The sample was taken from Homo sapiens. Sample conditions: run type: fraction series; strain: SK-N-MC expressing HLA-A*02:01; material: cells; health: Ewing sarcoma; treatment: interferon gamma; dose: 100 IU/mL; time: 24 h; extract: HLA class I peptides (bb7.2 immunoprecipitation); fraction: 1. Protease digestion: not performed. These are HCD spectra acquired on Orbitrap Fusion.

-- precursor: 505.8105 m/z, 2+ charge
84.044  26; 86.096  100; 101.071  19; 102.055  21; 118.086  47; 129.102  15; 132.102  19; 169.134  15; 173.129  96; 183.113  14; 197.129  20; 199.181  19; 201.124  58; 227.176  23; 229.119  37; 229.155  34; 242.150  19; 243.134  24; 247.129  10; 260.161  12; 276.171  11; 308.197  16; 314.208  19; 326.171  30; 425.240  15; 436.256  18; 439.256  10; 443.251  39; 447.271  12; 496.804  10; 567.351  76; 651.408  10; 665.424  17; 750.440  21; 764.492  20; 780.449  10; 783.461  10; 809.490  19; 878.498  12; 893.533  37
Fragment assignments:
84.044: imm. E-18
86.096: imm. L/I
102.055: imm. E
118.086: y1
199.181: a2
227.176: b2
229.119: y2-18
247.129: y2
326.171: internal PVE
425.240: internal PVEV
439.256: internal LPVE
496.804: prec-18(2+)
665.424: b6
764.492: b7
893.533: b8
Top candidate: IILPVEVEV (firm)
Mods: none | Molecular formula: C48H83N9O14 | Monoisotopic mass: 1009.6059 Da | Mass error: +0.5 ppm | Intensity explained: 41% | Protein: Transmembrane protein 131 (TMEM131, Q92545) | Taxon: Homo sapiens
Looks chimeric with: SLLEPPLQL (2+), giving y1 132.102, b2 201.124, y2 260.161, b3 314.208, b4 443.251, y5 567.351, b7 750.440, b8 878.498